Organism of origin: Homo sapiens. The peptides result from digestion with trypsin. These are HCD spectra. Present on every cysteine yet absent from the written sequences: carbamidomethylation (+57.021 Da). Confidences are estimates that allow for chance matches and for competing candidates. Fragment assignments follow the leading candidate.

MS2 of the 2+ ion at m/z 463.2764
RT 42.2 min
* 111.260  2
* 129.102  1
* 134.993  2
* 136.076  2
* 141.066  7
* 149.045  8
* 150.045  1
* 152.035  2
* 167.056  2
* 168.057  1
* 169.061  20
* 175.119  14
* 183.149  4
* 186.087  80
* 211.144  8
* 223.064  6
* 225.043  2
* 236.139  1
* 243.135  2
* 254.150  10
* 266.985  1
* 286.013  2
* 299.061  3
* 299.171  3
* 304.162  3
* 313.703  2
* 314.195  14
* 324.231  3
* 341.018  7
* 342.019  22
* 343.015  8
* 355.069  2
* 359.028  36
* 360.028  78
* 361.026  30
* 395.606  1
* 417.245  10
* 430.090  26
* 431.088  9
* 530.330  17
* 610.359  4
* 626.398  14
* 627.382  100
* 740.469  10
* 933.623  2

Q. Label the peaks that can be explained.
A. 175.119 -> y1 +R | 304.162 -> y2 +Q(+0.98) | 417.245 -> y3 +L | 530.330 -> y4 +L | 627.382 -> y5 +P | 314.195 -> y5 2+ | 740.469 -> y6 +L | 186.087 -> b2 +AN | 299.171 -> b3 +L | 610.359 -> y5-NH3 | 169.061 -> b2-NH3 | 183.149 -> internal-LP-CO | 211.144 -> internal-LP | 243.135 -> internal-LQ(+0.98) | 324.231 -> internal-LPL

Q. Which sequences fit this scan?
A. ANLPLLQ(+0.98)R - near certain

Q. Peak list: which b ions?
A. b2 and b3.

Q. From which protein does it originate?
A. Protein CBFA2T3 (CBFA2T3, O75081), residues 238 to 245 (shared; other genes: 2).

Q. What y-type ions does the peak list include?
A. y1, y2, y3, y4, y5 and y6.

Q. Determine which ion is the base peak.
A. Identity of m/z 627.382: y5 - the last 5 residues (PLLQR), charge 1+.